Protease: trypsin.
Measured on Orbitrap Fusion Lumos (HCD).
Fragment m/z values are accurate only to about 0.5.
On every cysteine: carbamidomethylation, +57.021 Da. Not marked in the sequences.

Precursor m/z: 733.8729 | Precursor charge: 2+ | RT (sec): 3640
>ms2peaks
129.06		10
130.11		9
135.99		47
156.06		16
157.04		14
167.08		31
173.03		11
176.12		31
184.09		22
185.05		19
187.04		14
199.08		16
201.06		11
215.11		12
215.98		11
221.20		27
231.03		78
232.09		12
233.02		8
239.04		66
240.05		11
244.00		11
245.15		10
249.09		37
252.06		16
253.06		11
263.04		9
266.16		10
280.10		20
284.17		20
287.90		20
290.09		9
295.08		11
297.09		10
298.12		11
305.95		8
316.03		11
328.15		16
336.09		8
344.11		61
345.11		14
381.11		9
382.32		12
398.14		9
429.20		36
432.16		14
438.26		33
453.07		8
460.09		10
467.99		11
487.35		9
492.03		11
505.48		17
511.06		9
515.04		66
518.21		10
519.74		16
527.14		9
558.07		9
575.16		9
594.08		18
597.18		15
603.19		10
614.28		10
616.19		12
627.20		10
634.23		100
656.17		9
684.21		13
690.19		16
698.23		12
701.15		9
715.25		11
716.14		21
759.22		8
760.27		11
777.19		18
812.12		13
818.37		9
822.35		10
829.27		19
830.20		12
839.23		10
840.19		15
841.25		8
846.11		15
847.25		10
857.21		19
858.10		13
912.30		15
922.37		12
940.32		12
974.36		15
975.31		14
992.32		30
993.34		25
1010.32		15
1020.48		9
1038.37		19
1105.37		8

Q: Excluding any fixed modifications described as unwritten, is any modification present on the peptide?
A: No, nothing to report.

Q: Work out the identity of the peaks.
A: y1-H2O = 129.06; Imm-Y = 135.99; a2 = 221.20; b2-H2O = 231.03; b2 = 249.09; y2-H2O = 266.16; y2 = 284.17; b3-H2O = 344.11; y3 = 398.14; y4 = 527.14; y5 = 614.28; y6 = 715.25; y7 = 829.27; y7 13C = 830.20; b8-H2O = 922.37; b8 = 940.32; y8 = 992.32; y9 = 1105.37

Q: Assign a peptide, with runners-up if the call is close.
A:
1) FTLLYNTSENHK - 99%

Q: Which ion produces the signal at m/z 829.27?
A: m/z 829.27 corresponds to y7, i.e. the last 7 residues (NTSENHK), charge 1+.